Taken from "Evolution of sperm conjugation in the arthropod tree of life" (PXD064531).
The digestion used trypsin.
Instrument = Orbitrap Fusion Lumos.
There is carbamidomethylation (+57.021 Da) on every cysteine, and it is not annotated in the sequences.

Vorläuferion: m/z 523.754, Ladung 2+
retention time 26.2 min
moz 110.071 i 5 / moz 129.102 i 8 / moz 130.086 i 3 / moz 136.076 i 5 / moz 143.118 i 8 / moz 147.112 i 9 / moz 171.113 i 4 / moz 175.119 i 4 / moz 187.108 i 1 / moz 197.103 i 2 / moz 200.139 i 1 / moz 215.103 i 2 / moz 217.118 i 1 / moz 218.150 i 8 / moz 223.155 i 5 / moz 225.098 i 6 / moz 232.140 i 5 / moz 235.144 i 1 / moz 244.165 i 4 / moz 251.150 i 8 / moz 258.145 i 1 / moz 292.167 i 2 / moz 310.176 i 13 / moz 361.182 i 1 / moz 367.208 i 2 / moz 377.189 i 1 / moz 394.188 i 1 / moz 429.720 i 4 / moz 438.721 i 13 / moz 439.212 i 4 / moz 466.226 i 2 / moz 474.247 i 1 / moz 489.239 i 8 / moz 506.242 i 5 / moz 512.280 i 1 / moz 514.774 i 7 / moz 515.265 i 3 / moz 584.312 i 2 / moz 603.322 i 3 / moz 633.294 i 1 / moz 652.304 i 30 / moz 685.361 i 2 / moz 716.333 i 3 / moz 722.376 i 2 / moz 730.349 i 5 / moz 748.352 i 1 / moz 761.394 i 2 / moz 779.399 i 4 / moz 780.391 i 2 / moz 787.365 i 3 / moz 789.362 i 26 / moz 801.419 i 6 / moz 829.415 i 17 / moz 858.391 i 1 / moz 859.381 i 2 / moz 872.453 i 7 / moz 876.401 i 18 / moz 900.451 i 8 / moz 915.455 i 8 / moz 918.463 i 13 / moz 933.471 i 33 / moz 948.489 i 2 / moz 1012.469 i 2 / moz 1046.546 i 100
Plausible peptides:
  GISHYQEGR | high
Mods: none
Intensity explained: 25%
Cleavages seen: 7 of 8
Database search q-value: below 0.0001
Source protein: Sperm microtubule inner protein 1 C-terminal domain-containing protein (g.10723, A0A1B6GT02)
Residues whose order the peaks leave open: G1-I2
Identified fragments: 110.071: immonium H, 136.076: immonium Y, 143.118: a2, 171.113: b2, 175.119: y1, 232.140: y2, 258.145: b3, 361.182: y3, 377.189: b4-H2O, 489.239: y4, 652.304: y5, 789.362: y6, 858.391: y7-H2O, 876.401: y7